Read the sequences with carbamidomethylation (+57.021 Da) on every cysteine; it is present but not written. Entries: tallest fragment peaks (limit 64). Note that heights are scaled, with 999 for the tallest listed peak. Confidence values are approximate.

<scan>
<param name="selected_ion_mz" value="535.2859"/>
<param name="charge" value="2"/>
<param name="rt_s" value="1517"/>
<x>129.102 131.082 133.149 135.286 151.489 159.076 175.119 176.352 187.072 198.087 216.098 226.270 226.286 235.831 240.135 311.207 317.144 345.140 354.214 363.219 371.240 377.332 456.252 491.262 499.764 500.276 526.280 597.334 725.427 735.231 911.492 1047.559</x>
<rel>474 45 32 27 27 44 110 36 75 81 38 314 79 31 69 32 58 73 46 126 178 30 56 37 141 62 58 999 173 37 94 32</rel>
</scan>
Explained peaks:
y1: 175.119
y3: 371.240
y4: 500.276
y5: 597.334
y6: 725.427
y6++: 363.219
y8: 911.492
y8++: 456.252
y9++: 499.764
b2: 159.076
b3: 216.098
b4: 345.140
y3-NH3: 354.214
b3-H2O: 198.087
a2: 131.082
a4: 317.144
precursor-H2O++: 526.280
GE internal: 187.072
Putative peptide: ASGEKPEPVR
Reliability: 99%
Modifications: none
Elemental formula: C45H76N14O16
Calculated mass: 1068.5564 Da
Precursor mass error: +0.8 ppm
Share of listed intensity explained: 66%
Bonds covered: 8 of 9
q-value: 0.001
Protein match: Uncharacterized protein (CHLRE_08g360900v5, A8J493)
Protein positions: 68-77
Species: Chlamydomonas reinhardtii
Neutral mass: 1068.557 Da
Peptide ends: one end was not made by the enzyme
Residues whose order the peaks leave open: P8-V9

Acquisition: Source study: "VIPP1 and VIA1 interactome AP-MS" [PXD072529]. The study covers Synechocystis sp. PCC 6803 and Chlamydomonas reinhardtii. Proteins were subjected to digestion with trypsin. The method of fragmentation was HCD.